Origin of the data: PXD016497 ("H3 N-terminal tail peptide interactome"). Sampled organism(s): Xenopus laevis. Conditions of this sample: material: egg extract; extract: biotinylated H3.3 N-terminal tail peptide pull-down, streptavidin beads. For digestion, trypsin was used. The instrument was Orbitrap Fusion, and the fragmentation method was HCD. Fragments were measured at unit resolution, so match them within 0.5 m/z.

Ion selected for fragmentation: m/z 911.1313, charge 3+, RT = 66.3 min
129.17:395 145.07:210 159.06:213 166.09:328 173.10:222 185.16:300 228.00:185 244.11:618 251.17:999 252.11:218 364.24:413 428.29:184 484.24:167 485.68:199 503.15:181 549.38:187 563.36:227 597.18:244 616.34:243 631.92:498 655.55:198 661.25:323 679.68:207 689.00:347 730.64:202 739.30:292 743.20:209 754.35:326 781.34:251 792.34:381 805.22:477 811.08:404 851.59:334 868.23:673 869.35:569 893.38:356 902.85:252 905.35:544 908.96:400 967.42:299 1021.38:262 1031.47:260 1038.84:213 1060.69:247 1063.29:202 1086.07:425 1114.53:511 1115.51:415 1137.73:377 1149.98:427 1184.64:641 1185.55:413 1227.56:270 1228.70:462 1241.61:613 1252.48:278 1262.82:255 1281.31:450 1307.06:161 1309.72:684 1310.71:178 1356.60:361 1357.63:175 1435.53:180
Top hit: LHIAQDINQDNLELFVNSYNSRK (very high)
Elemental formula: C119H187N35O39
Precursor mass error: -0.2 ppm
Bonds covered: 12 of 22
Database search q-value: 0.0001
Fragment ions: y1-H2O = 129.17; b2 = 251.17; b3 = 364.24; y8++ = 484.24; b5 = 563.36; b11++ = 631.92; y6 = 754.35; y13++ = 792.34; y7 = 868.23; y8 = 967.42; y9 = 1114.53; y9 13C = 1115.51; y20++ = 1184.64; y10 = 1227.56; y21++ = 1241.61; y22++ = 1309.72; y11 = 1356.60; y11 13C = 1357.63